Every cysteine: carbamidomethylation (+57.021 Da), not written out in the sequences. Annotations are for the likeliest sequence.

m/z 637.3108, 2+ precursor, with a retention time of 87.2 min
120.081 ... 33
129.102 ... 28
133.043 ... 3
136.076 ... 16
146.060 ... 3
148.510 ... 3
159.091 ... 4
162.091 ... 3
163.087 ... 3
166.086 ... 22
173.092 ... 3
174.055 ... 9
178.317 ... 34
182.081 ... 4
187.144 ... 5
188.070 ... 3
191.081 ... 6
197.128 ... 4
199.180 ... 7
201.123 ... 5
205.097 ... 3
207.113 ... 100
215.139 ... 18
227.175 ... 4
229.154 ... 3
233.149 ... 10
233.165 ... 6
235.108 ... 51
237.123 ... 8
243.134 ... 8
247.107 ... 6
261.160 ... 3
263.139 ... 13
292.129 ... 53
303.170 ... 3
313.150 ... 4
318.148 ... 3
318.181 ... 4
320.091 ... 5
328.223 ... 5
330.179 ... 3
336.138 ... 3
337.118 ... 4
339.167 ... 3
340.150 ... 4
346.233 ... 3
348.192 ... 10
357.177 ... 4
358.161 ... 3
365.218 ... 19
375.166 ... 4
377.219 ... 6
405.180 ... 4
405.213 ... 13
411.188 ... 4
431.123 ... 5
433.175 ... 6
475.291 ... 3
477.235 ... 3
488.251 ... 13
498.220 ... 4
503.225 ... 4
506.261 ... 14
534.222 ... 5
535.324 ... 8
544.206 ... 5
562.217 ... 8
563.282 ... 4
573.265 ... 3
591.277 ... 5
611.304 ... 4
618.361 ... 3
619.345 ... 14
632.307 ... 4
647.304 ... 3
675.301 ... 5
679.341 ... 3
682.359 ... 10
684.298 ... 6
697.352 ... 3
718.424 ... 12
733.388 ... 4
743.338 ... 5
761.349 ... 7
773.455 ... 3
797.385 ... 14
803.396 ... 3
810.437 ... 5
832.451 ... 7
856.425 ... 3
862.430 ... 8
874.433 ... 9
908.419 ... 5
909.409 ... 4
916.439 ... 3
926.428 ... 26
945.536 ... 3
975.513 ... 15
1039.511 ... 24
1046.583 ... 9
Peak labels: 166.09 = y1 +F, 237.12 = y2 +A, 365.22 = y3 +K, 535.32 = y5 +GL, 682.36 = y6 +M[+15.9949], 797.39 = y7 +D, 926.43 = y8 +E, 1039.51 = y9 +L, 235.11 = b2 +SF, 348.19 = b3 +L, 477.24 = b4 +E, 909.41 = b8, 618.36 = y6-CH4SO, 733.39 = y7-CH4SO, 862.43 = y8-CH4SO, 908.42 = y8-H2O, 975.51 = y9-CH4SO, 330.18 = b3-H2O, 675.30 = b6-CH4SO, 207.11 = a2, 318.15 = int M[+15.9949]GL, 320.09 = int DM[+15.9949]G, 340.15 = int LED-H2O, 358.16 = int LED, 433.18 = int DM[+15.9949]GL, 120.08 = F immonium
Assignment: SFLEDM[+15.9949]GLKAF
Confidence: 0.99
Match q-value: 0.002 | Taxon: Homo sapiens

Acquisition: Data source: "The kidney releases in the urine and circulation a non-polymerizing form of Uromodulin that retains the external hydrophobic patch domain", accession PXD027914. Biological source: Homo sapiens. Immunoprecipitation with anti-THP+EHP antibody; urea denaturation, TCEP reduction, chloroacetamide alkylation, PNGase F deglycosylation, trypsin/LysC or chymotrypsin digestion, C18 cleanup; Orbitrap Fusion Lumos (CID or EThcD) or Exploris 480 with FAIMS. Experimental condition: method: Orbitrap Fusion Lumos, chymotrypsin digest, EThcD. The sample was digested using chymotrypsin. Spectra were acquired by HCD fragmentation.